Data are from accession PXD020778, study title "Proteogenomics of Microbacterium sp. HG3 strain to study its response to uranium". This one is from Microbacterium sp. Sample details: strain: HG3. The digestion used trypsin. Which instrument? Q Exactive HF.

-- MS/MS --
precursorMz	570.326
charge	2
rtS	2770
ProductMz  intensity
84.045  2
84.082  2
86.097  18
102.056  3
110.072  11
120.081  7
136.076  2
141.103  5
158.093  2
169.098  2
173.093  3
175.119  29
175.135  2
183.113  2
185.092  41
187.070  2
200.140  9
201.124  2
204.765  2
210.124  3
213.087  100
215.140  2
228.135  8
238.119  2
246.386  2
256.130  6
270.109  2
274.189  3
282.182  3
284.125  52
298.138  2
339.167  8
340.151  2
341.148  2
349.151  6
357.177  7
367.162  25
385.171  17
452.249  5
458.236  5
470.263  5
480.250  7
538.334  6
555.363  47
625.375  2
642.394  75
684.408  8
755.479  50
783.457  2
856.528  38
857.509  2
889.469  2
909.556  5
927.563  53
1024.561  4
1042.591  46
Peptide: PDATLSPALVR [near certain]
Modified residues: none; Chemical formula: C50H86N14O16; Theoretical neutral mass: 1138.6346 Da; Explained intensity: 85%; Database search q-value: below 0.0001; Observed mass: 1138.637 Da; Residues whose order the peaks leave open: P7-L9
Interpreted peaks: 175.12 = y1, 274.19 = y2, 555.36 = y5, 642.39 = y6, 755.48 = y7, 856.53 = y8, 927.56 = y9, 1042.59 = y10, 213.09 = b2, 284.13 = b3, 385.17 = b4, 158.09 = y1-17, 538.33 = y5-17, 909.56 = y9-18, 367.16 = b4-18, 480.25 = b5-18, 185.09 = a2, 256.13 = a3, 357.18 = a4, 141.10 = PA-28 internal, 169.10 = PA internal, 173.09 = AT internal, 183.11 = LS-18 internal, 187.07 = DA internal, 201.12 = LS internal, 215.14 = TL internal, 282.18 = PAL internal, 86.10 = Imm-L/I